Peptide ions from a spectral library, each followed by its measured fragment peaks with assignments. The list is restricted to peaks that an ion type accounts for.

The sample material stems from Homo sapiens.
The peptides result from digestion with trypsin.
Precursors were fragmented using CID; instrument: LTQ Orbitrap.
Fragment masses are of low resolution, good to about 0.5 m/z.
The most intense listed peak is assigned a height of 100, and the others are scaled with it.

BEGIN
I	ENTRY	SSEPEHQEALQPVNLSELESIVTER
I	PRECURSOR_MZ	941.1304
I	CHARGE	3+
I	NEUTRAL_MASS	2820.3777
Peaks
{405.48, 37%} y3
{618.97, 23%} b11^2+
{667.54, 19%} b12^2+ or b6
{704.72, 44%} y6
{793.54, 26%} y14^2+
{830.42, 85%} b15^2+
{840.59, 22%} y22^3+
{857.86, 88%} y15^2+
{874.26, 18%} b16^2+
{924.67, 35%} b8
{929.60, 50%} b17-H2O^2+ or y8-NH3
{986.36, 27%} b18-H2O^2+
{995.05, 81%} b18^2+
{1059.76, 43%} b19^2+
{1103.10, 20%} b20^2+
{1108.46, 59%} b10
{1162.46, 32%} y10
{1236.48, 100%} b11
{1237.36, 22%} b11 isotope
{1315.21, 41%} b24-H2O^2+ or y23-H2O^2+
{1324.21, 25%} b24^2+ or y23^2+
{1389.63, 26%} y12
{1585.94, 22%} y14
END
Estimated confidence: 0.99